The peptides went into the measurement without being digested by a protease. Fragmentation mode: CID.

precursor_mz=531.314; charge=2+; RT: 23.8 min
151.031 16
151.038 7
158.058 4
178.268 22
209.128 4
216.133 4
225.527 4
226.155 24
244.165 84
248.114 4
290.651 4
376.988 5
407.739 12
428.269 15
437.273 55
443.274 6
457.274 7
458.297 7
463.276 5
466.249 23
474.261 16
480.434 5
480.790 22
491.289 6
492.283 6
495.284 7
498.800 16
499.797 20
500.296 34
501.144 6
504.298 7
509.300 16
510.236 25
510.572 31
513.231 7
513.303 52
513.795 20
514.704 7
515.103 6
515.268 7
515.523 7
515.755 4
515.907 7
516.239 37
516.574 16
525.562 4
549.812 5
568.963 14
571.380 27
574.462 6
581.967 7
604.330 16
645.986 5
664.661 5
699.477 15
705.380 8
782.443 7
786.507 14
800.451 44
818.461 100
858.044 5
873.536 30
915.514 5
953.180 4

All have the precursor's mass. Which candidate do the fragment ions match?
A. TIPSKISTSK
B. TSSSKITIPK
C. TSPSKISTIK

Candidate B.

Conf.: 99%
Fragment ions: 216.13 int. SK; 226.16 y2-H2O; 244.17 y2; 428.27 y8-H2O^2; 437.27 y8^2; 458.30 y4; 480.79 y9^2; 571.38 y5; 604.33 b6; 699.48 y6; 705.38 b7; 786.51 y7; 800.45 b8-H2O; 818.46 b8; 873.54 y8; 915.51 b9